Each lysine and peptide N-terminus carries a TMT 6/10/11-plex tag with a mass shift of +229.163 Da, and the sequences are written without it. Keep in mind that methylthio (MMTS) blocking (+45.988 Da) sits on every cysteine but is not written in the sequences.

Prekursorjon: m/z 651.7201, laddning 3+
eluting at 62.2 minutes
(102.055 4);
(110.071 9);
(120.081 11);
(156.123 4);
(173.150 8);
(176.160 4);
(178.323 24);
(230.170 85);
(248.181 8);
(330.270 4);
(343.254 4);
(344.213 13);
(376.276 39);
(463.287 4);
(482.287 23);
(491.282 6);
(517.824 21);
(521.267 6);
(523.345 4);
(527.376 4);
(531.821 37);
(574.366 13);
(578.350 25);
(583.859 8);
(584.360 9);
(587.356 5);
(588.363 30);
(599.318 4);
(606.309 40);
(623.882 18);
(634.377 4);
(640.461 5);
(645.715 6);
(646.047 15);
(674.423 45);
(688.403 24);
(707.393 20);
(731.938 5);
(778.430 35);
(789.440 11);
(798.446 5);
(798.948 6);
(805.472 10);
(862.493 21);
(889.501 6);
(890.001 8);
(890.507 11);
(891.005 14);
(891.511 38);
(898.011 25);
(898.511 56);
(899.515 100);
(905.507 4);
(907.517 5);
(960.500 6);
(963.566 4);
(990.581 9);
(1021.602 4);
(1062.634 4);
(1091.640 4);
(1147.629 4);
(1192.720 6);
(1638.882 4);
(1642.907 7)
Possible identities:
  NFDKVLAEW[+15.9949]K, probability 0.90
Formula: C83[13C]12H148N17[15N]3O23
Mass error: +2.3 ppm
Matched intensity: 56%
Measured neutral mass: 1952.138 Da
Order not fixed by the main ion series: none
Fragment matches: 102.055 [Imm-E], 120.081 [Imm-F], 230.170 [tag ion], 344.213 [b1], 376.276 [y1], 463.287 [a2], 482.287 [b4++], 491.282 [b2], 531.821 [b5++], 578.350 [y2], 588.363 [b6++], 606.309 [b3], 623.882 [b7++], 645.715 [parent-H2O+++], 646.047 [parent-NH3+++], 674.423 [y7++], 688.403 [b8++], 707.393 [y3], 731.938 [y8++], 778.430 [y4], 789.440 [b9++], 805.472 [y9++], 891.511 [y5], 963.566 [b4], 990.581 [y6], 1062.634 [b5]

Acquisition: Species sampled: Mus musculus. Conditions of this sample: strain: C57BL/6J; material: quadriceps muscle; extract: TiO2 phosphopeptide enrichment (acetyl-lysine flow-through); sex: male; mixed groups: young, aged, aged + Corylin, pooled reference. Enzymatic digestion was performed using trypsin. The instrument was Orbitrap Fusion Lumos.